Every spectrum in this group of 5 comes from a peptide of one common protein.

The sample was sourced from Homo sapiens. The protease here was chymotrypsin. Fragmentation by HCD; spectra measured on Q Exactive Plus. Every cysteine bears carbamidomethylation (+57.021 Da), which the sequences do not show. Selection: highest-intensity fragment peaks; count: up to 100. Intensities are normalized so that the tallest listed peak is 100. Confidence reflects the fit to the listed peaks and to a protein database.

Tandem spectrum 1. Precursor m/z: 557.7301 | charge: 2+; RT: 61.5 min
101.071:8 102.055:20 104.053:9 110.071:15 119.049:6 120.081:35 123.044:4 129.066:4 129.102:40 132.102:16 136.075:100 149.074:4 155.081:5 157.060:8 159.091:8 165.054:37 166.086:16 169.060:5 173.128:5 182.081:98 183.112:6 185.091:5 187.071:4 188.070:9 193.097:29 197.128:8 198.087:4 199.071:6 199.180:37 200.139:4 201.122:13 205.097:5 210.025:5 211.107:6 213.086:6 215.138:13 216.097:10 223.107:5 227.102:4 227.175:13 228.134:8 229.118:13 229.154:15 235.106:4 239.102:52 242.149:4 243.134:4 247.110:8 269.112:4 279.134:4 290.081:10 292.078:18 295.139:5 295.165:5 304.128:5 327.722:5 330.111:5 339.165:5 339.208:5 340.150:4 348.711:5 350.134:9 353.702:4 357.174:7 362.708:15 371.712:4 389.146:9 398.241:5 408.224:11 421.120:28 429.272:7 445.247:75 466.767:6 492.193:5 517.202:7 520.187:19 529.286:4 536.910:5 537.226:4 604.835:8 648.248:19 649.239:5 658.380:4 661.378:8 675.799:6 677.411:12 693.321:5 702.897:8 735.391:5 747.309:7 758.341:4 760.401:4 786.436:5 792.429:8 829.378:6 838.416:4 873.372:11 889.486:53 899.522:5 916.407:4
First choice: MCEVQVEGY
Estimated confidence: near certain
Fragment annotation:
mz,ion
136.075,imm(Y)
182.081,y1
239.102,y2
421.120,b3
102.055,imm(E)
648.248,b5
520.187,b4
292.078,b2
350.134,y3-H2O
104.053,imm(M)
389.146,internal CEV
101.071,imm(Q)
747.309,b6
357.174,internal EVQ
492.193,a4
339.165,internal EVQ-H2O

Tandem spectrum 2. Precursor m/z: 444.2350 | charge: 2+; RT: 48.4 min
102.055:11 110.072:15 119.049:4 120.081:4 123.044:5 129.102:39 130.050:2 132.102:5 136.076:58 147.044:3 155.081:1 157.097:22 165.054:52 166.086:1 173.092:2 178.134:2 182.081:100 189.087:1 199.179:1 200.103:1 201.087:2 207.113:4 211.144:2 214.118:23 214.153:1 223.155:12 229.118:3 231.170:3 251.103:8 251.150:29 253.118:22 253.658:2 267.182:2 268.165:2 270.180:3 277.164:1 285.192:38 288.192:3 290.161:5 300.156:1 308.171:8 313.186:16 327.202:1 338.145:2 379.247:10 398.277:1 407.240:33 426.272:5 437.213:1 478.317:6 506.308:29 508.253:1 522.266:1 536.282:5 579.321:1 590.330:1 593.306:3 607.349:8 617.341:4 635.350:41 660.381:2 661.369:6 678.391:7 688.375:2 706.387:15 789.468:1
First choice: HLGVVEAY
Estimated confidence: near certain
Fragment annotation:
mz,ion
182.081,y1
136.076,imm(Y)
635.350,b6
129.102,internal GV-CO
407.240,b4
506.308,b5
251.150,b2
253.118,y2
157.097,internal GV
110.072,imm(H)
706.387,b7
223.155,a2
102.055,imm(E)
379.247,a4
308.171,b3
678.391,a7
478.317,a5
290.161,b3-H2O
617.341,b6-H2O
270.180,internal LGV
229.118,internal VE
173.092,internal EA-CO
201.087,internal EA
688.375,b7-H2O
253.658,b5^2
300.156,internal VEA

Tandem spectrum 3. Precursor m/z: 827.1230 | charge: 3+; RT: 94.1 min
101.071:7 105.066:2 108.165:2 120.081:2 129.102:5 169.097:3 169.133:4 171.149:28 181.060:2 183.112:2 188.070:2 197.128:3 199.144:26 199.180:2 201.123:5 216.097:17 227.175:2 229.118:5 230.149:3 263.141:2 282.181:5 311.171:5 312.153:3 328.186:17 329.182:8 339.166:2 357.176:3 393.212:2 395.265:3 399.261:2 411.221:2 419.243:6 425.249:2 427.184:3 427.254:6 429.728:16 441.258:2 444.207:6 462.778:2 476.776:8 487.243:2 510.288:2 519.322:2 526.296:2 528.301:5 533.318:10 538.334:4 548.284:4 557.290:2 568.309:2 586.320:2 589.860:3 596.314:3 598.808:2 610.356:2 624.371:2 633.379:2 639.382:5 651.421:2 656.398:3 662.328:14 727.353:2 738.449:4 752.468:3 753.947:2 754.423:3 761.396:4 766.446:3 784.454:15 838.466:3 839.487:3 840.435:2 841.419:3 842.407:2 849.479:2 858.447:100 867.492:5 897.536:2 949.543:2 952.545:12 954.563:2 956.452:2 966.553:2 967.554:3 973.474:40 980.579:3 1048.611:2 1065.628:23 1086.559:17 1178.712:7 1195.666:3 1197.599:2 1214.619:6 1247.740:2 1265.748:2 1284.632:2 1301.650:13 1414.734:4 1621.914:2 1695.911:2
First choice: VVEVTKQPAIISQLDPVNERML
Estimated confidence: near certain
Fragment annotation:
mz,ion
858.447,y7
973.474,y8
171.149,a2
199.144,b2
1065.628,b10
328.186,b3
1086.559,y9
216.097,internal SQ
429.728,y7^2
784.454,b7
662.328,y5
1301.650,y11
952.545,b9
533.318,b10^2
329.182,internal ISQ
476.776,b9^2
101.071,imm(Q)
1178.712,b11
419.243,y3
427.254,b4
1214.619,y10
444.207,internal SQLD
201.123,internal VT
311.171,internal PVN
229.118,internal VE
282.181,internal PAI
528.301,b5
1414.734,y12
761.396,y6
548.284,y4
169.133,internal PV-CO
589.860,b11^2
766.446,b7-H2O
169.097,internal PA
656.398,b6
230.149,internal TK
197.128,internal PV
841.419,y7-NH3
357.176,internal QLD
395.265,internal PAII
596.314,internal PVNER
312.153,internal DPV
956.452,y8-NH3
624.371,b12-H2O^2
441.258,b8^2
753.947,b14^2
399.261,a4
610.356,internal PAIISQ
1197.599,y10-NH3
1265.748,b12
510.288,b5-H2O
1048.611,b10-NH3
1621.914,b15
840.435,y7-H2O
1695.911,y15
633.379,b12^2
183.112,internal VT-H2O
425.249,internal KQPA
199.180,internal II-CO
598.808,y10-H2O^2
227.175,internal II
1284.632,y11-NH3
727.353,internal PVNERM
263.141,y2
487.243,y8^2
1247.740,b12-H2O

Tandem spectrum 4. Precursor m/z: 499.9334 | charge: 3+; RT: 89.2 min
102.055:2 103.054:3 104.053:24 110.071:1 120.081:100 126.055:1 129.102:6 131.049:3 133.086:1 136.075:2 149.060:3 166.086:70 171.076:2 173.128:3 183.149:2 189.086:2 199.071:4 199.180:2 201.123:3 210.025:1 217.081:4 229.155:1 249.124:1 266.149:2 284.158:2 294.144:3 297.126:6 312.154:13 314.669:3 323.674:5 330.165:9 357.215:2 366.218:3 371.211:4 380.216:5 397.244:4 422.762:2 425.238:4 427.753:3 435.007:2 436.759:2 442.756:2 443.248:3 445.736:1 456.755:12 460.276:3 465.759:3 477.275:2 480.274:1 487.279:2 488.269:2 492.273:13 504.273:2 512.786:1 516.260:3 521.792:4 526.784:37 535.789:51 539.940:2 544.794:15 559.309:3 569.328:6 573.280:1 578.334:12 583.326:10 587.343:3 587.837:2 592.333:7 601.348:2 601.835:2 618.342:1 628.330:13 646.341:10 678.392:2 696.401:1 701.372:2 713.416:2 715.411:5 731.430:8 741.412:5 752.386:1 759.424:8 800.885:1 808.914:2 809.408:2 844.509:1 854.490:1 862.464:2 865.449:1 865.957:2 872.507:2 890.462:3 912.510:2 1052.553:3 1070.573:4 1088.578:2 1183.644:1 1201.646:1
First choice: ESILPRPHASIMF
Estimated confidence: near certain
Fragment annotation:
mz,ion
120.081,imm(F)
166.086,y1
535.789,b10-H2O^2
104.053,imm(M)
544.794,b10^2
492.273,b9-H2O^2
312.154,b3-H2O
456.755,b8-H2O^2
646.341,internal PRPHAS
330.165,b3
592.333,b11-H2O^2
297.126,y2
1070.573,b10-H2O
199.071,b2-H2O
217.081,b2
425.238,b4-H2O
559.309,internal PRPHA
443.248,b4
173.128,internal SI-CO
465.759,b8^2
201.123,internal SI
189.086,a2
102.055,a1
1088.578,b10
678.392,b6-H2O
488.269,internal PRPH
912.510,b8-H2O
1183.644,b11-H2O
696.401,b6
110.071,imm(H)

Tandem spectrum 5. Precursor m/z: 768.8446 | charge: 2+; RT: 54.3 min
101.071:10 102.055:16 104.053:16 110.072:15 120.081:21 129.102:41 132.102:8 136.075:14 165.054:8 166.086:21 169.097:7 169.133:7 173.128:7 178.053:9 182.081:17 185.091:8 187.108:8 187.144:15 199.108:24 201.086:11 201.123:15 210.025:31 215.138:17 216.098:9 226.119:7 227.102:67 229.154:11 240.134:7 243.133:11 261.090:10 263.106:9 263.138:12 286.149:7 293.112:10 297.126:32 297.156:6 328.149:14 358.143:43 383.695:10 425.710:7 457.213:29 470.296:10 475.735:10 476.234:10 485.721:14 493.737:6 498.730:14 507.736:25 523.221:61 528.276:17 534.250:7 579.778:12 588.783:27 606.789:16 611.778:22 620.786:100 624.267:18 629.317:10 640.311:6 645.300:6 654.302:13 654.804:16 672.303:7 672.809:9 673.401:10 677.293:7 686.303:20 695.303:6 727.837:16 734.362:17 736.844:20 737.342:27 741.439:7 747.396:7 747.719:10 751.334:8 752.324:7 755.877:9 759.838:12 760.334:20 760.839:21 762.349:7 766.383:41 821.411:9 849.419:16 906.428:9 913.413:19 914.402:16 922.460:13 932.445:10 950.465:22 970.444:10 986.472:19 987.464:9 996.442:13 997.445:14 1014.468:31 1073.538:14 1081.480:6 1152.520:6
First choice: ERLETHM(ox)TPEMF
Estimated confidence: near certain
Fragment annotation:
mz,ion
620.786,b10^2
523.221,y4
358.143,internal PEM
766.383,b6
297.126,y2
1014.468,b8
457.213,b7^2
737.342,precursor-CH4SO^2 M+1
507.736,b8^2
611.778,b10-H2O^2
950.465,b8-CH4SO
120.081,imm(F)
760.839,precursor-NH3^2 M+1
166.086,y1
686.303,b11^2
736.844,precursor-CH4SO^2
760.334,precursor-NH3^2
913.413,b7
986.472,a8
624.267,y5
528.276,b4
102.055,a1
849.419,b7-CH4SO
104.053,imm(M)
110.072,imm(H)
328.149,internal TPE
498.730,b8-H2O^2
997.445,b8-NH3
759.838,precursor-H2O^2
629.317,b5
383.695,b6^2
286.149,b2
677.293,b11-H2O^2

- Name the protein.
  ATP-dependent RNA helicase A (DHX9, Q08211).

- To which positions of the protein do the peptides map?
  MCEVQVEGY (35-43), HLGVVEAY (252-259), ESILPRPHASIMF (476-488), ERLETHMTPEMF (783-794), VVEVTKQPAIISQLDPVNERML (1111-1132).

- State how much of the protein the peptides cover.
  Covered: 64 of 1270 residues = 5%.